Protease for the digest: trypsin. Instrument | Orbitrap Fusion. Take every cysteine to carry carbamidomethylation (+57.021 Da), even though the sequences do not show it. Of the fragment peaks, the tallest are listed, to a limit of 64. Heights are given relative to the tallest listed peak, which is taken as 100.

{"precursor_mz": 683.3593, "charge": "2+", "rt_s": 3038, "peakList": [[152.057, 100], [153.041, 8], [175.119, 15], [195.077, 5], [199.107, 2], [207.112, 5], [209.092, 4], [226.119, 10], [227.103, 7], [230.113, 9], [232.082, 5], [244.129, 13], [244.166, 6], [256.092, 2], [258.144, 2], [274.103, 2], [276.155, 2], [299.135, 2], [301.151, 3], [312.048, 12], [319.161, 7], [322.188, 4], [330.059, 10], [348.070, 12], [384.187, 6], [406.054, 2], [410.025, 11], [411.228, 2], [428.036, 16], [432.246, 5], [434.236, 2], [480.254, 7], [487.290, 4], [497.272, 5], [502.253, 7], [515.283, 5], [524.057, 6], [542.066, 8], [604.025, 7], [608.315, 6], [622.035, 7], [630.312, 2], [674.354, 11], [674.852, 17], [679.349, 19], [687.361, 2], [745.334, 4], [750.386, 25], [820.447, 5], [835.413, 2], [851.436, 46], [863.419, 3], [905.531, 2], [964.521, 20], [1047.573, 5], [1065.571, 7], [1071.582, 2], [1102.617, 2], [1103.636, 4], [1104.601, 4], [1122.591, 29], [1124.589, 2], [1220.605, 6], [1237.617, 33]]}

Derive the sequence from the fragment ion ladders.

Precursor neutral mass is 1364.704 Da (m/z 683.3593, charge state 2+).

y series, C-terminal end first, starting from the mass of water plus a proton (19.018):
y1 175.119: +156.101 = R
y2 322.188: +147.069 = F
y4 480.254: +158.066 = a gap that fits A + S, or G + T (order open)
y5 608.315: +128.061 = Q
y6 679.349: +71.034 = A
y7 750.386: +71.037 = A
y8 851.436: +101.050 = T
y9 964.521: +113.085 = L/I
y10 1065.571: +101.050 = T
y11 1122.591: +57.020 = G
y12 1237.617: +115.026 = D
Interval from the last y ion to the full peptide (MH+): 128.09 = K

The b ions, taken from the N-terminus, build up from a proton (1.007):
b2 244.129: +243.122 = a gap that fits D + K, or R + S (order open)
b3 301.151: +57.022 = G
b5 515.283: +214.132 = a gap that fits L/I + T (order open)
b7 687.361: +172.078 = a gap that fits A + T (order open)

So far the sequence reads KDGTLTAAQ[158.066]FR, with masses in place of the unread parts. Leu and Ile weigh the same, so both are written L.

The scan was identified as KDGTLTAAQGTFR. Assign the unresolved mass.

158.066 = GT (calculated 158.069)
Total: 1364.705 Da calculated, 1364.704 Da from the precursor.

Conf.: secure
What each peak is:
* 175.119 = y1
* 322.188 = y2
* 480.254 = y4
* 608.315 = y5
* 679.349 = y6
* 750.386 = y7
* 851.436 = y8
* 964.521 = y9
* 1065.571 = y10
* 1122.591 = y11
* 1237.617 = y12
* 244.129 = b2
* 301.151 = b3
* 515.283 = b5
* 687.361 = b7
* 226.119 = b2-H2O
* 227.103 = b2-NH3
* 384.187 = b4-H2O
* 497.272 = b5-H2O
* 487.290 = a5
* 674.354 = p-H2O++
* 674.852 = p-NH3++
* 256.092 = int. DGT-H2O
* 274.103 = int. DGT